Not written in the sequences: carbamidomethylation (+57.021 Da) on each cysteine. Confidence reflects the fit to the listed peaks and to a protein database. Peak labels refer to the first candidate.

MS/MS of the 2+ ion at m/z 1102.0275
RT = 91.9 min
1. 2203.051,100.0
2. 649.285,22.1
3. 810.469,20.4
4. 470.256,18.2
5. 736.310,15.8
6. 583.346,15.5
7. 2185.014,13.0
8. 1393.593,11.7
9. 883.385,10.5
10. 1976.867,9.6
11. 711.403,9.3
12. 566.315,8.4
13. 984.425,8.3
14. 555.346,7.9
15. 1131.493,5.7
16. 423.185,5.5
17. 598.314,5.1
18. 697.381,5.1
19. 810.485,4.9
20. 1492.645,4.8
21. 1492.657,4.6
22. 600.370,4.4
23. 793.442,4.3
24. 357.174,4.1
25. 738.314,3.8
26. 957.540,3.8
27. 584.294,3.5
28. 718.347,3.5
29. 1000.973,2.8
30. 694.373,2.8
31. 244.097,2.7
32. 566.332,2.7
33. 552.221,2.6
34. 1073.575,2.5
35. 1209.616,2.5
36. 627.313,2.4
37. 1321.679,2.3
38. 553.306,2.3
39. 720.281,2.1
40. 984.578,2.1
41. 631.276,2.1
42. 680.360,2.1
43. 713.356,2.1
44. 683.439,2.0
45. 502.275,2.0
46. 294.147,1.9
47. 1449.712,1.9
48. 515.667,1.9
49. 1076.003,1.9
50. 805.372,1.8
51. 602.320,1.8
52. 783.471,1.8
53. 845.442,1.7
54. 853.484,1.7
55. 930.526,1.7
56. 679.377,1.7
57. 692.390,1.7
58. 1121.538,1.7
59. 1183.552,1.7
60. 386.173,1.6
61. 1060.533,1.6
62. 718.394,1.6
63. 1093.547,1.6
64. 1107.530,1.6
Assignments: 294.147 = y2 +M[Oxidation]K | 423.185 = y3 +E | 552.221 = y4 +E | 649.285 = y5 +P | 736.310 = y6 +S | 883.385 = y7 +F | 984.425 = y8 +T | 1131.493 = y9 +F | 1393.593 = y11 +FD | 1492.657 = y12 +V | 1976.867 = y16 | 470.256 = b4 | 583.346 = b5 +I | 711.403 = b6 +Q | 810.469 = b7 +V | 957.540 = b8 +F | 631.276 = y5-H2O | 738.314 = y12-NH3²⁺ | 566.315 = b5-NH3 | 694.373 = b6-NH3 | 793.442 = b7-NH3 | 1449.712 = b12-H2O | 555.346 = a5 | 2203.051 = parent | 357.174 = int LEN
Possible sequences: {"ILENIQVFDFTFSPEEM[Oxidation]K": 0.99}
Mods: oxidation on M17
Chemical formula: C101H151N21O32S
Precursor error: -6.8 ppm
Intensity explained: 74%
Bonds covered: 14 of 17
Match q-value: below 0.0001
Order not shown by the fragments: E3-N4, M17-K18

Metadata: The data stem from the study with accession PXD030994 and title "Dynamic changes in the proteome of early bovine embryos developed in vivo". The analysed material came from Bos taurus. Embryo pools lysed, reduced, alkylated and Trypsin/LysC digested with PreOmics iST kit; one embryo-equivalent (~300 ng) on Aurora C18 nanoLC column, 120 min gradient, timsTOF Pro DDA-PASEF; spectral counting quantification. Experimental condition: strain: Holstein (donor dams); material: pooled embryos; setting: developed in vivo; time: 8-12 cell stage. The proteins underwent trypsin digestion. The mass spectrometer was timsTOF Pro.